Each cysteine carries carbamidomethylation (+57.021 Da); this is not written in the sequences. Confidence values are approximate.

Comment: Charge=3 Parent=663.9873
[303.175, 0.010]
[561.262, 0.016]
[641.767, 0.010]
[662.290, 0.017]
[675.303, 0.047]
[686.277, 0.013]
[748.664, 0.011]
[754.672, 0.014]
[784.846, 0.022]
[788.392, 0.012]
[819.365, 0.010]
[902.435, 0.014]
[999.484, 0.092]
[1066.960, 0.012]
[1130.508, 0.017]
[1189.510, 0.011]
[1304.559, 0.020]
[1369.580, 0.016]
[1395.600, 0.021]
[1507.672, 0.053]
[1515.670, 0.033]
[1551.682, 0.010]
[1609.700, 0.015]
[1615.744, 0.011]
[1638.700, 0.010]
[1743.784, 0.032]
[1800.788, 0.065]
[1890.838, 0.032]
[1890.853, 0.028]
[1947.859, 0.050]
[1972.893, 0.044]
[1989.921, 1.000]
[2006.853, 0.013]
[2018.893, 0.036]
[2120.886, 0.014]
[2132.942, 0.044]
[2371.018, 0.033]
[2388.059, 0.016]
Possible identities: {"VFEVSLADLQNDEVAFR + a potassium ion in place of a proton (+37.956 Da) (site open)": "very low, 35%"}
Precursor neutral mass: 1988.940 Da
Matched peaks: 1515.670 y13; 1743.784 y15; 1890.853 y16; 1369.580 b12; 1989.921 p

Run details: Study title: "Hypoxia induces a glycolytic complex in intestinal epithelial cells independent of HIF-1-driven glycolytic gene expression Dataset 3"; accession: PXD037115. Species sampled: Homo sapiens. Protein cleavage by trypsin. Measured on Q Exactive. Note that fragments of known charge are reported as if singly charged.